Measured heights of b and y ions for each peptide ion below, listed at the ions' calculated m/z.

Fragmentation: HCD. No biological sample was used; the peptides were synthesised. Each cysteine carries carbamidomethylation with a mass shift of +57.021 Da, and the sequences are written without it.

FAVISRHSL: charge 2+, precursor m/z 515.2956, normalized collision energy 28
110.071 2 "imm(H)" / 132.102 7 "y1" / 219.113 76 "b2" / 219.134 12 "y2" / 300.167 1 "y5^2" / 318.181 32 "b3"
356.193 4 "y3" / 356.709 8 "y6^2" / 406.243 54 "y7^2" / 441.761 29 "y8^2" / 449.748 17 "b8^2" / 512.294 7 "y4"
599.326 67 "y5" / 674.398 9 "b6" / 712.410 100 "y6" / 811.478 88 "y7" / 882.516 22 "y8"

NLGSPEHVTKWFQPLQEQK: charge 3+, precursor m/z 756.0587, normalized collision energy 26
147.113 9 "y1" / 228.134 19 "b2" / 275.171 5 "y2" / 285.156 5 "b3" / 371.708 3 "y6^2" / 372.188 7 "b4"
404.214 2 "y3" / 532.273 2 "y4" / 532.280 2 "b10^2" / 625.320 2 "b11^2" / 742.409 28 "y6" / 762.883 7 "b13^2"
834.410 4 "b8" / 834.946 7 "y13^2" / 870.468 5 "y7" / 899.468 3 "y14^2" / 935.458 2 "b9" / 947.994 32 "y15^2"
991.510 100 "y16^2" / 996.502 6 "b17^2" / 1017.536 6 "y8" / 1020.021 75 "y17^2" / 1060.532 3 "b18^2" / 1063.553 3 "b10"
1203.616 6 "y9" / 1249.632 2 "b11" / 1432.758 2 "y11" / 1531.827 2 "y12"

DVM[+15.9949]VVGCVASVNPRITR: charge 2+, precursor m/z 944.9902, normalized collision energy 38
175.119 39 "y1" / 215.103 61 "b2" / 362.138 100 "b3" / 389.251 7 "y3" / 461.206 8 "b4" / 556.830 10 "y10^2"
642.405 12 "y5" / 665.356 11 "y12^2" / 714.891 24 "y13^2" / 1329.706 28 "y12"

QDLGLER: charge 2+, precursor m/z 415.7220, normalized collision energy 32
175.119 25 "y1" / 237.637 1 "y4^2" / 244.093 7 "b2" / 294.179 2 "y5^2" / 304.162 21 "y2" / 357.177 1 "b3"
417.246 18 "y3" / 474.267 100 "y4" / 527.282 1 "b5" / 587.351 43 "y5" / 656.325 1 "b6" / 702.378 14 "y6"

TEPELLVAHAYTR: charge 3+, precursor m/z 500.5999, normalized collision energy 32
175.119 9 "y1" / 231.098 66 "b2" / 276.167 5 "y2" / 324.167 29 "y5^2" / 359.685 17 "y6^2" / 409.219 27 "y7^2"
439.230 21 "y3" / 465.761 33 "y8^2" / 510.267 57 "y4" / 522.303 65 "y9^2" / 586.825 44 "y10^2" / 635.351 91 "y11^2"
647.326 58 "y5" / 699.872 1 "y12^2" / 718.363 100 "y6" / 817.432 78 "y7" / 930.516 39 "y8" / 1043.600 26 "y9"
1172.642 8 "y10"

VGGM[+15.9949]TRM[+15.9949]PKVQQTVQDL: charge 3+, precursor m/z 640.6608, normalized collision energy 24
132.102 35 "y1" / 157.097 2 "b2" / 214.119 1 "b3" / 247.129 77 "y2" / 309.655 1 "b6^2" / 361.154 2 "b4"
375.187 30 "y3" / 383.173 1 "b7^2" / 474.256 4 "y4" / 495.747 2 "b9^2" / 545.281 3 "b10^2" / 609.310 8 "b11^2"
618.303 5 "b6" / 651.840 2 "y11^2" / 673.339 24 "b12^2" / 723.863 62 "b13^2" / 773.397 100 "b14^2" / 831.421 2 "y7"
837.427 64 "b15^2" / 894.940 59 "b16^2" / 910.953 4 "y16^2" / 990.486 2 "b9" / 1089.554 3 "b10" / 1217.613 1 "b11"

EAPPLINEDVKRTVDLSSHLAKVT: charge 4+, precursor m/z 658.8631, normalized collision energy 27
110.071 5 "imm(H)" / 120.066 24 "y1" / 201.087 19 "b2" / 219.134 7 "y2" / 298.140 5 "b3" / 334.708 7 "y6^2"
347.229 4 "y3" / 418.266 8 "y4" / 478.282 23 "y9^2" / 531.350 6 "y5" / 551.993 11 "y15^3" / 590.335 5 "y16^3"
633.350 3 "y17^3" / 671.364 36 "y18^3" / 709.059 33 "y19^3" / 746.753 11 "y20^3" / 779.104 100 "y21^3" / 805.439 5 "b22^3"
811.455 81 "y22^3" / 1006.542 5 "y18^2"

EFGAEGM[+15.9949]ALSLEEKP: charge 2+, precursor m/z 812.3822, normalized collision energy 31
116.071 50 "y1" / 244.166 91 "y2" / 277.118 40 "b2" / 334.140 66 "b3" / 373.208 25 "y3" / 405.177 18 "b4"
502.251 51 "y4" / 534.219 14 "b5" / 615.335 37 "y5" / 702.367 100 "y6" / 738.276 11 "b7" / 809.313 18 "b8"
815.451 48 "y7" / 886.488 52 "y8" / 1033.523 10 "y9" / 1090.545 96 "y10" / 1219.588 53 "y11" / 1290.625 12 "y12"
1347.646 35 "y13"

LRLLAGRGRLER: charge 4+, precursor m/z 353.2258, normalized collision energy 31
175.119 40 "y1" / 192.142 3 "b3^2" / 209.126 2 "y3^2" / 248.684 2 "b4^2" / 262.828 2 "y6^3" / 270.192 59 "b2"
281.835 4 "y7^3" / 287.177 2 "y4^2" / 304.162 9 "y2" / 305.514 8 "y8^3" / 315.688 18 "y5^2" / 331.886 14 "b9^3"
343.209 25 "y9^3" / 380.904 100 "y10^3" / 383.277 71 "b3" / 390.764 3 "b7^2" / 412.595 7 "b11^3" / 417.246 14 "y3"
419.275 16 "b8^2" / 422.249 12 "y7^2" / 432.937 2 "y11^3" / 457.768 13 "y8^2" / 496.361 32 "b4" / 514.310 12 "y9^2"
570.852 5 "y10^2" / 630.368 1 "y5"

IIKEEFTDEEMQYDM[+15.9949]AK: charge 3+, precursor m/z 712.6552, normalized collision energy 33
147.113 25 "y1" / 218.150 23 "y2" / 227.175 23 "b2" / 355.270 4 "b3" / 365.185 36 "y3" / 386.171 4 "y6^2"
451.691 5 "y7^2" / 480.212 46 "y4" / 484.313 19 "b4" / 488.753 5 "b8^2" / 553.274 8 "b9^2" / 613.356 23 "b5"
643.276 100 "y5" / 760.424 13 "b6" / 771.334 48 "y6" / 902.375 41 "y7" / 955.395 3 "y15^2" / 976.499 18 "b8"
1031.417 12 "y8" / 1105.541 15 "b9" / 1160.460 4 "y9" / 1234.584 13 "b10"

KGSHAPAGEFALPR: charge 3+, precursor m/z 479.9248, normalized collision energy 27
175.119 8 "y1" / 186.124 2 "b2" / 193.132 2 "y3^2" / 205.611 4 "b4^2" / 241.130 6 "b5^2" / 272.172 38 "y2"
289.656 9 "b6^2" / 302.184 21 "y5^2" / 325.174 21 "b7^2" / 353.685 15 "b8^2" / 385.256 46 "y3" / 410.215 19 "b4"
418.206 55 "b9^2" / 456.293 100 "y4" / 479.261 91 "y9^2" / 481.252 51 "b5" / 491.741 27 "b10^2" / 514.780 7 "y10^2"
527.259 16 "b11^2" / 583.309 2 "y11^2" / 583.801 3 "b12^2" / 603.361 77 "y5" / 626.825 2 "y12^2" / 632.328 3 "b13^2"
649.342 11 "b7" / 655.336 8 "y13^2" / 706.363 13 "b8" / 732.404 12 "y6" / 789.425 39 "y7" / 835.406 36 "b9"
860.462 18 "y8" / 957.515 13 "y9" / 982.474 3 "b10" / 1028.552 2 "y10" / 1053.511 3 "b11"

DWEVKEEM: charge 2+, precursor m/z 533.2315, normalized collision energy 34
150.058 60 "y1" / 279.101 4 "y2" / 302.114 100 "b2" / 408.144 7 "y3" / 431.156 31 "b3" / 530.225 6 "b4"
536.238 68 "y4" / 635.307 51 "y5" / 764.349 58 "y6" / 787.362 7 "b6" / 916.405 6 "b7"

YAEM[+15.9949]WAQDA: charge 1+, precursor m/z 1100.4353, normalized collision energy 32
235.108 51 "b2" / 333.140 18 "y3" / 364.150 100 "b3" / 404.178 7 "y4" / 511.186 83 "b4" / 590.257 8 "y5"
697.265 23 "b5" / 737.292 7 "y6" / 768.302 22 "b6"